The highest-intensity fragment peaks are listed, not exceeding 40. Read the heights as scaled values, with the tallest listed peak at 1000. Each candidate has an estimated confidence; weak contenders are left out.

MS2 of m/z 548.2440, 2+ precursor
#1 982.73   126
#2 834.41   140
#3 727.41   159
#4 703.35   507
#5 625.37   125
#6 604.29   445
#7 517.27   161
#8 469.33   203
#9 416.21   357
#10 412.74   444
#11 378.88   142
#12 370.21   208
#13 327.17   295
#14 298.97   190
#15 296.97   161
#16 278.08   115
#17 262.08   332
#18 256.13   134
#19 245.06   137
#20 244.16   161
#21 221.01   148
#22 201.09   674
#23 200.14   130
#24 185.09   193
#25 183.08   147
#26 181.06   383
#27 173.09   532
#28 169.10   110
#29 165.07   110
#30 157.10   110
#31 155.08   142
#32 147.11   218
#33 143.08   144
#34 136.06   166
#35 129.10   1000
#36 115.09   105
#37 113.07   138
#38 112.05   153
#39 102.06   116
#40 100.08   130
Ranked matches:
1. NM[+15.9949]MVSTGPDK: 99%
Elemental formula: C43H74N12O17S2 | Calculated monoisotopic mass: 1094.4736 Da | Mass error: -0.2 ppm | Intensity explained: 37% | Cleavages seen: 6 of 9 | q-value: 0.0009 | Measured neutral mass: 1094.473 Da
Labelled peaks:
129.10	y1-H2O
147.11	y1
245.06	b2-NH3
256.13	int. TGP
262.08	b2
416.21	y4
517.27	y5
604.29	y6
703.35	y7
834.41	y8

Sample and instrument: The specimen is from Drosophila melanogaster. Enzyme used for proteolysis: trypsin. These are HCD spectra acquired on Q Exactive.